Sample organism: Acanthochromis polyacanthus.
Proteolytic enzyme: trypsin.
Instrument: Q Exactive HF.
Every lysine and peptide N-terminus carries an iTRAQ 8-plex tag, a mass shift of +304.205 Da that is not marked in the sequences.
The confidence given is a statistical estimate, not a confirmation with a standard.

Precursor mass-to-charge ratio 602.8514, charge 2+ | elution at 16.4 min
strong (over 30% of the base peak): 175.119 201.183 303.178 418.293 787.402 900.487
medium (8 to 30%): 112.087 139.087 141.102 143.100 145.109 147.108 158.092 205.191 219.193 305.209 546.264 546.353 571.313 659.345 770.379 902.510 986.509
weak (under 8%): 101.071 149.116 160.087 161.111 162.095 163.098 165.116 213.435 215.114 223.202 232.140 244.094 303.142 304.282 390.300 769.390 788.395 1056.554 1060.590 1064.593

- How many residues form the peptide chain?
  Number of residues: 8.

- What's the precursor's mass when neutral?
  Take the m/z, subtract 1.00728, multiply what remains by 2, and you get 1203.688 Da.

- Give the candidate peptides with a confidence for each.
  IQLQDAGR, very high

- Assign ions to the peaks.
  101.071 [Q immonium] | 112.087 [R-NH3 immonium] | 158.092 [y1-NH3] | 175.119 [y1] | 215.114 [y2-NH3] | 232.140 [y2] | 244.094 [QD internal] | 303.178 [y3] | 305.209 [tag ion] | 390.300 [a1] | 418.293 [b1] | 546.264 [y5] | 546.353 [b2] | 659.345 [y6] | 769.390 [y7-H2O] | 770.379 [y7-NH3] | 787.402 [y7] | 902.510 [b5]

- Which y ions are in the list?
  y1, y2, y3, y5, y6 and y7.

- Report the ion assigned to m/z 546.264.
  Ion: y5. m/z: 546.264. Corresponds to the last 5 residues (QDAGR), charge 1+.

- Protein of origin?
  Mitochondrial glutamate carrier 1 (A0A3Q1FEI2), residues 130 to 137; the same sequence is also encoded elsewhere (other genes: 3).

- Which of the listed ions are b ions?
  b1, b2 and b5.